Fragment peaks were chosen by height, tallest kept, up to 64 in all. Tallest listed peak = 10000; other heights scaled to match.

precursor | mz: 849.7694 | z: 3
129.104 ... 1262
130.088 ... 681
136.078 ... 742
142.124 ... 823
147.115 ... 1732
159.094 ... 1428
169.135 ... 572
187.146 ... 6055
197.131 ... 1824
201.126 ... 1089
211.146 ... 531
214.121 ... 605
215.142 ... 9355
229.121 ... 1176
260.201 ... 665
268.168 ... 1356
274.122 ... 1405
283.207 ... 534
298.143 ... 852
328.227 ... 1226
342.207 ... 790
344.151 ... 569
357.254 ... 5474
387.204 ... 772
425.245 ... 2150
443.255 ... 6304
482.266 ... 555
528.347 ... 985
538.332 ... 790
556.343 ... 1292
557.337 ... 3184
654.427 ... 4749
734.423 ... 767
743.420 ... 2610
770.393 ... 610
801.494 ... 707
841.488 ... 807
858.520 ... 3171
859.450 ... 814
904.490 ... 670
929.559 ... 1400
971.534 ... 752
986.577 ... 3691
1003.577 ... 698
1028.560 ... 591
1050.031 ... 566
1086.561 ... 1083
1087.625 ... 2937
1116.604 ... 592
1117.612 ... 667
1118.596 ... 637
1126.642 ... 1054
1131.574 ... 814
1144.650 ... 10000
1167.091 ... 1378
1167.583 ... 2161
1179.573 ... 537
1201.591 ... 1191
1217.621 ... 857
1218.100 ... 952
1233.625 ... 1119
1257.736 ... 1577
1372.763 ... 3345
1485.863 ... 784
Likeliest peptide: ITAYADRLVDDLDDLDWPEAIK [almost certain, 99%]
Chemical formula: C114H175N27O39
Error: +12.7 ppm
Share of listed intensity explained: 48%
Bonds covered: 14 of 21
Observed mass: 2546.286 Da
Stretches of unproven order: A5-V9, L15-D16, P18-A20
Fragment ions: y1 (147.115), y2 (260.201), y5 (557.337), y6 (743.420), y8 (971.534), y9 (1086.561), y10 (1201.591), y18^2 (1050.031), y19^2 (1131.574), y20^2 (1167.091), y21^2 (1217.621), b2 (215.142), b9 (1003.577), b10 (1118.596), b11 (1233.625), y1-18 (129.104), y1-17 (130.088), y4-17 (443.255), b2-18 (197.131), b3-18 (268.168), b7-18^2 (387.204), a2 (187.146), DL-28 internal (201.126), DL internal (229.121), PEA internal (298.143), DDL internal (344.151), immonium Y (136.078), immonium W (159.094), y20^2 isotope (1167.583)
Probable co-eluting peptide: TLIDIGTGAGFPSLPLK/2 at m/z 850.50, with b3 (328.227), y3 (357.254), b5 (556.343), y6 (654.427), y7 (801.494), y8 (858.520), y9 (929.559), y10 (986.577), y11 (1087.625), y12 (1144.650), y13 (1257.736), y14 (1372.763)

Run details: Conditions of this sample: material: bacterial cells; medium: meat simulation medium; time: exponential growth phase. The sample was digested using trypsin. Acquisition: HCD on Q Exactive HF-X.